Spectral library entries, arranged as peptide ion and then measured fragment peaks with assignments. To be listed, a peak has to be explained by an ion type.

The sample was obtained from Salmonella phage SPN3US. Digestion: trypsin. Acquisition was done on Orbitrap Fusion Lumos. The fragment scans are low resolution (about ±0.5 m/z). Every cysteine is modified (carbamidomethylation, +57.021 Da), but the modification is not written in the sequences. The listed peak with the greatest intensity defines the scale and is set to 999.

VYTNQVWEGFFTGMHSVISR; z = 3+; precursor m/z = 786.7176
110.15 126 immonium H
120.15 237 immonium F
136.09 628 immonium Y
159.09 166 immonium W
175.22 133 y(1)
235.11 999 a(2)
262.18 113 y(2)
375.24 99 y(3)
474.21 132 y(4)
494.37 198 y(9)^2+
561.30 275 y(5)
562.29 98 y(5) isotope
606.34 95 b(5)
669.72 202 y(12)^2+
698.34 195 y(6)
734.45 197 y(13)^2+
829.44 128 y(7)
869.40 97 y(8)-NH3
886.39 253 y(8)
887.45 105 y(8) isotope
987.48 239 y(9)
988.55 114 y(9) isotope
1134.48 145 y(10)
1135.53 110 y(10) isotope
Estimated confidence: very strong

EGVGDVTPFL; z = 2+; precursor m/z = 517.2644
120.43 999 immonium F
132.38 457 y(1)
159.31 236 a(2)
187.36 247 b(2)
261.31 120 y(2)-H2O
268.33 189 b(3)-H2O
279.32 452 y(2)
286.30 122 b(3)
325.33 151 b(4)-H2O
343.34 130 b(4)
376.34 897 y(3)
440.31 489 b(5)-H2O
458.42 233 b(5)
477.35 184 y(4)
658.27 285 b(7)
Estimated confidence: very strong

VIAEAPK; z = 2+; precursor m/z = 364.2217
129.17 92 y(1)-H2O
147.12 122 y(1)
185.17 834 a(2)
195.19 35 b(2)-H2O
213.23 127 b(2)
226.17 165 y(2)-H2O
244.19 999 y(2)
315.24 333 y(3)
385.24 27 a(4)
426.30 41 y(4)-H2O
444.27 62 y(4)
515.31 649 y(5)
516.25 42 y(5) isotope
628.36 182 y(6)
Estimated confidence: very strong

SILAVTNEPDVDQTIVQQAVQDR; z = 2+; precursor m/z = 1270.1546
157.04 120 y(1)-H2O
173.17 295 a(2)
175.11 375 y(1)
201.10 476 b(2)
272.13 130 y(2)-H2O
290.10 214 y(2)
296.17 124 b(3)-H2O
314.16 863 b(3)
357.13 231 a(4)
367.21 290 b(4)-H2O
385.14 999 b(4)
386.20 199 b(4) isotope
418.15 502 y(3)
456.21 156 a(5)
466.31 218 b(5)-H2O
484.28 359 b(5)
485.22 142 b(5) isotope
517.24 356 y(4)
588.27 525 y(5)
589.29 213 y(5) isotope
682.40 212 b(7)-NH3
699.25 129 b(7) or y(6)-NH3
716.33 327 y(6)
844.34 499 y(7)
845.29 210 y(7) isotope
943.39 487 y(8)
944.33 239 y(8) isotope
Estimated confidence: very strong

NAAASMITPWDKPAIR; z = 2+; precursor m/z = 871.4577
158.06 289 a(2) or y(1)-NH3
169.13 77 b(2)-NH3
175.15 209 y(1)
186.09 659 b(2)
229.12 156 a(3)
240.12 120 b(3)-NH3
257.11 705 b(3)
311.19 66 b(4)-NH3
328.15 281 b(4)
359.24 105 y(3)
397.15 204 b(5)-H2O
415.19 230 b(5)
416.17 70 b(5) isotope
439.21 56 y(4)-NH3
456.24 343 y(4)
491.98 205 y(8)^2+
528.22 259 b(6)-H2O
542.45 116 y(9)^2+
546.18 121 b(6)
567.31 63 y(5)-NH3
584.36 999 y(5)
642.34 53 b(7)-NH3
659.32 57 b(7)
699.52 179 y(6)
700.32 85 y(6) isotope
965.46 58 y(8)-NH3
982.45 705 y(8)
1083.49 330 y(9)
1196.57 132 y(10)
Estimated confidence: very strong